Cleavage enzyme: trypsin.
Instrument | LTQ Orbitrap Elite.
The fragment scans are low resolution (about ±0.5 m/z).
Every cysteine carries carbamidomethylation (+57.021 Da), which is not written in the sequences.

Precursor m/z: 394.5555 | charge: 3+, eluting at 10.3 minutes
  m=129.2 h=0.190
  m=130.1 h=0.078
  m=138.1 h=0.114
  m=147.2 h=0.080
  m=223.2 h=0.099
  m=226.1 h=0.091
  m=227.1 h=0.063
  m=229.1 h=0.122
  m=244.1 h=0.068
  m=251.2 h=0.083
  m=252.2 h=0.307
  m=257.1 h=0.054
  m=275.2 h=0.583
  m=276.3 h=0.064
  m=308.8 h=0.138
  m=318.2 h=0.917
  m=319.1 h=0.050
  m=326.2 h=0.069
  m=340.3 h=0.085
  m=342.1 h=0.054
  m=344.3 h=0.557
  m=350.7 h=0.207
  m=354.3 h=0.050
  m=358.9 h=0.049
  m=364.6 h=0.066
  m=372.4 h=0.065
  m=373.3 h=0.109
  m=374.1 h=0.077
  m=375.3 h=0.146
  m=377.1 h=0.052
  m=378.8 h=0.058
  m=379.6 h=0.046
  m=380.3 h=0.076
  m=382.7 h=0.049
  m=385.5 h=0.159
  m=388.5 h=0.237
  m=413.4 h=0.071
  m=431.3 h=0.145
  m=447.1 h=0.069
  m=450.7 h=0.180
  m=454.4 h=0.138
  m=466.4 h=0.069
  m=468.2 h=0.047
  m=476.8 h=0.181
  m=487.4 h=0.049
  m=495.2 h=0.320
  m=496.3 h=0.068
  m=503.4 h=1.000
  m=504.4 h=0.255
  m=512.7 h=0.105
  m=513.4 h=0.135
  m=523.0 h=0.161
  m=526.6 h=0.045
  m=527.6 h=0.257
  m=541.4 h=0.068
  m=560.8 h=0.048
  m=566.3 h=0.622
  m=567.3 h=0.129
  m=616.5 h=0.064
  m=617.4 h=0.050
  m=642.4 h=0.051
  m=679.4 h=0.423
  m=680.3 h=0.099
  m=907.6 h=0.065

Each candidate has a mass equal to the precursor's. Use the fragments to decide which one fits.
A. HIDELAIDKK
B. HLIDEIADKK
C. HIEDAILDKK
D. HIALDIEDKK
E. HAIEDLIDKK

Selected: C, HIEDAILDKK.

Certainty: 0.99
Peaks accounted for: 138.1 y2++, 147.2 y1, 223.2 a2, 251.2 b2, 252.2 y4++, 275.2 y2, 308.8 y5++, 340.3 b6++, 344.3 y6++, 373.3 y3-NH3, 380.3 b3, 388.5 p-H2O+++, 454.4 b8++, 466.4 y8++, 495.2 b4, 496.3 b4 13C, 503.4 y4, 504.4 y4 13C, 523.0 y9++, 566.3 b5, 567.3 b5 13C, 616.5 y5, 679.4 b6, 680.3 b6 13C, 907.6 b8